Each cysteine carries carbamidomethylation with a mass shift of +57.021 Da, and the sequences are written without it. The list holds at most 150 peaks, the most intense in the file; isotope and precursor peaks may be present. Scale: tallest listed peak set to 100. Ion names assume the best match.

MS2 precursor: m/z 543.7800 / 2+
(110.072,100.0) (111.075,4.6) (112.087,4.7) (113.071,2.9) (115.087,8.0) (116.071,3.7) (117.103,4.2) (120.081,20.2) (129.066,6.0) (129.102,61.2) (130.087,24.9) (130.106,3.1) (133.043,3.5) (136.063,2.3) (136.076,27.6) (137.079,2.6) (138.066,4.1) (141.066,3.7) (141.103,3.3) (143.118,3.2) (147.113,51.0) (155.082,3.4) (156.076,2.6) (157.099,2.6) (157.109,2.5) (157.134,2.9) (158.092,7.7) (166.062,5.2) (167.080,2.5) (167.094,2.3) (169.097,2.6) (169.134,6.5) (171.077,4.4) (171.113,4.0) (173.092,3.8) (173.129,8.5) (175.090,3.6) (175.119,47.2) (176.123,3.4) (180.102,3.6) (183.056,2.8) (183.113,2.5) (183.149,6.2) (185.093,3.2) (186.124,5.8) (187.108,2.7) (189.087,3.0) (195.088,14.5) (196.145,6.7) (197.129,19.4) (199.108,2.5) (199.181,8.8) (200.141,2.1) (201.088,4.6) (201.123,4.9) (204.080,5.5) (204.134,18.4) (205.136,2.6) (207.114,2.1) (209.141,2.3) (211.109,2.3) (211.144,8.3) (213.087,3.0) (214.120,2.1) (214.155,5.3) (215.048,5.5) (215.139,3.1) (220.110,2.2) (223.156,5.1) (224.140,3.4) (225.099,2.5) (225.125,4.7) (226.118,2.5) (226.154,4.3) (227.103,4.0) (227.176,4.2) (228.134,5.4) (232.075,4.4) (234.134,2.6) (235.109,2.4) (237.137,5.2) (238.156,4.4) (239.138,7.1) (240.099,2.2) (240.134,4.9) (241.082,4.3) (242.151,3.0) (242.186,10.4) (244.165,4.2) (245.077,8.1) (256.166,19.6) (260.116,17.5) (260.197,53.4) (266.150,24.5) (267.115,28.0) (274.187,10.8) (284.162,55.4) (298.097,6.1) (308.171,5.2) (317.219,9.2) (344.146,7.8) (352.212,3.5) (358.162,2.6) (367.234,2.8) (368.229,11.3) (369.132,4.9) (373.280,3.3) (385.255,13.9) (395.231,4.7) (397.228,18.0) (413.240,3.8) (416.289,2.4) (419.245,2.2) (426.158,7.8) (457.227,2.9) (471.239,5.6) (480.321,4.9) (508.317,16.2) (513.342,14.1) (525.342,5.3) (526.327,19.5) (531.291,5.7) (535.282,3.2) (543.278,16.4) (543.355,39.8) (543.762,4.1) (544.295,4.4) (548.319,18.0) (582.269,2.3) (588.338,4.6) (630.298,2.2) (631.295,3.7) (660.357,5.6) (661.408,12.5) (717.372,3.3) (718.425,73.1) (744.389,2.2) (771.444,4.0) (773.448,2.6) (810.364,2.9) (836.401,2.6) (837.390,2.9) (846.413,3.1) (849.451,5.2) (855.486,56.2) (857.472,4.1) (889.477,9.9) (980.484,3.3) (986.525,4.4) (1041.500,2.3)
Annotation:
* 175.119 = y1 +R
* 385.255 = y3 +PL
* 548.319 = y4 +Y
* 661.408 = y5 +I
* 718.425 = y6 +G
* 855.486 = y7 +H
* 232.075 = b2 +AC
* 369.132 = b3 +H
* 426.158 = b4 +G
* 157.109 = y1-H2O
* 158.092 = y1-NH3
* 368.229 = y3-NH3
* 531.291 = y4-NH3
* 266.150 = y4-NH3(2+)
* 204.080 = a2
* 308.171 = internal HGI
* 471.239 = internal HGIY
* 110.072 = imm H
* 112.087 = imm R-NH3
* 133.043 = imm C(cam)
* 136.076 = imm Y
* 111.075 = imm H iso1
* 137.079 = imm Y iso1
* 176.123 = y1 iso1
Putative peptide: ACHGIYPLR 0.99
Molecular formula: C48H75N15O12S | Calculated monoisotopic mass: 1085.5440 Da | Mass error: +1.3 ppm | Bond coverage: 6 of 8 | Precursor neutral mass: 1085.545 Da | Order not fixed by the main ion series: A1-C2, P7-L8

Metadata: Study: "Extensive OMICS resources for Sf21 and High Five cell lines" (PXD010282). Species in the dataset: Spodoptera frugiperda and Trichoplusia ni. Recorded for this sample: strain: Sf21; material: cells; extract: tryptic peptides, high pH reversed-phase prefractionated; method: MaxQuant Andromeda peak list, HCD FTMS. Digestion of the proteins employed trypsin. The software merged each recognised isotope cluster into one peak at charge 1.